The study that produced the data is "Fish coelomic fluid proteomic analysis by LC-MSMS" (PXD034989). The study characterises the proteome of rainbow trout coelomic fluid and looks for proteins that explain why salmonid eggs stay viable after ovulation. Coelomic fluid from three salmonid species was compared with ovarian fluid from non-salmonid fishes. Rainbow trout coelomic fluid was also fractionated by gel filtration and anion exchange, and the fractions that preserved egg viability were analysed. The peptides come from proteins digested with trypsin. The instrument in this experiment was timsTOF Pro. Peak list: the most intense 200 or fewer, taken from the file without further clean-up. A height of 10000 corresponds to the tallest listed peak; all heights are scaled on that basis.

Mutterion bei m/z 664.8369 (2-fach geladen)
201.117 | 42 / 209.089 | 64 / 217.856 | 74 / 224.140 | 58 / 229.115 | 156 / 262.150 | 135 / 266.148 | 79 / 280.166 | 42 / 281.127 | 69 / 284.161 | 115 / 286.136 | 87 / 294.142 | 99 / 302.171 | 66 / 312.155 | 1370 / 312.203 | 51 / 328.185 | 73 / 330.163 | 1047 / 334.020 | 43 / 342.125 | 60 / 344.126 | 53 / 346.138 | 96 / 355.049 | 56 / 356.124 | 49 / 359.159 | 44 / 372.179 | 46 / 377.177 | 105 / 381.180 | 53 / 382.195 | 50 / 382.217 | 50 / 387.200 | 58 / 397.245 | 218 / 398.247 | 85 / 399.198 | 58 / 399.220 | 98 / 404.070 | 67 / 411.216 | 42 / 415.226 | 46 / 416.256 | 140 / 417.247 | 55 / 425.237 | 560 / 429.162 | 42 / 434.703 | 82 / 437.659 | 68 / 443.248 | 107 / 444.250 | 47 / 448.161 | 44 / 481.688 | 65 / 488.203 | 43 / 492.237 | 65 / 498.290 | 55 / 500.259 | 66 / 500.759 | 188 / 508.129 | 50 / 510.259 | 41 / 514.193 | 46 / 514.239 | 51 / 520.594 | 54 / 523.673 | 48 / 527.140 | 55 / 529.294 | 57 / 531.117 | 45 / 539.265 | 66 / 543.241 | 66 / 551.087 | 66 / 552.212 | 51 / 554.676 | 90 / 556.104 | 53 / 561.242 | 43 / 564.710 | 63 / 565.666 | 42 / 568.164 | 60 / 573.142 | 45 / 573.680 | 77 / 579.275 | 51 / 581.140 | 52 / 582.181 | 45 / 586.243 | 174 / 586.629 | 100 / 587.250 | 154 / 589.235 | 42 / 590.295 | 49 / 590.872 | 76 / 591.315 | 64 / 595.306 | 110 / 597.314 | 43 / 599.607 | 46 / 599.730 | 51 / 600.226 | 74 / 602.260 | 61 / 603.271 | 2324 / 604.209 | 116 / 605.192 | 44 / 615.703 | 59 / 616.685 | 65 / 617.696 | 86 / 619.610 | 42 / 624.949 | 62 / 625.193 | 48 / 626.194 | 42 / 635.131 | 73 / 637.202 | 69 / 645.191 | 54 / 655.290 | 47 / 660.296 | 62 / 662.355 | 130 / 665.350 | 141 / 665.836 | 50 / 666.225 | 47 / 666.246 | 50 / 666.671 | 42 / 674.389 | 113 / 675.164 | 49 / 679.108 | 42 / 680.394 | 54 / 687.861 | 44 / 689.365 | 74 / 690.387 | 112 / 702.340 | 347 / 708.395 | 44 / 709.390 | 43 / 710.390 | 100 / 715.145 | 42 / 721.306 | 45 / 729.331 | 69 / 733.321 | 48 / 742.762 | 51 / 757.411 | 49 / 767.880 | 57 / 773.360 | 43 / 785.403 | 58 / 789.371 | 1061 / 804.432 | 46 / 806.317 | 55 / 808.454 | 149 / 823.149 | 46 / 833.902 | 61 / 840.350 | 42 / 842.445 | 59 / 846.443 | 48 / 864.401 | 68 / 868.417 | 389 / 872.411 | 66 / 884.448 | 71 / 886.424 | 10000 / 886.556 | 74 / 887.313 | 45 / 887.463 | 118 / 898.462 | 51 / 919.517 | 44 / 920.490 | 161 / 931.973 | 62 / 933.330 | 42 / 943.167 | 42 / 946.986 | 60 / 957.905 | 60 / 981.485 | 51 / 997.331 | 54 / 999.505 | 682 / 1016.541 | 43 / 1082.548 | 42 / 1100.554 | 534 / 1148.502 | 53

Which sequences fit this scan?
DLTLPSVPEDSR
Est. probability: 99%

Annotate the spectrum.
b2: 229.12
y2: 262.15
internal PSV-H2O: 266.15
internal PSV: 284.16
a3: 302.17
b3-H2O: 312.16
b3: 330.16
internal PED: 342.13
y3: 377.18
internal LPSV: 397.25
internal LPSV 13C: 398.25
internal TLPS: 399.22
b4-H2O: 425.24
internal PEDS: 429.16
b4: 443.25
b4 13C: 444.25
y4-H2O: 488.20
y9++: 500.26
y5-NH3: 586.24
y5: 603.27
y6: 702.34
b7-H2O: 708.40
y7: 789.37
y8-H2O: 868.42
y8: 886.42
y9: 999.51
y10-H2O: 1082.55
y10: 1100.55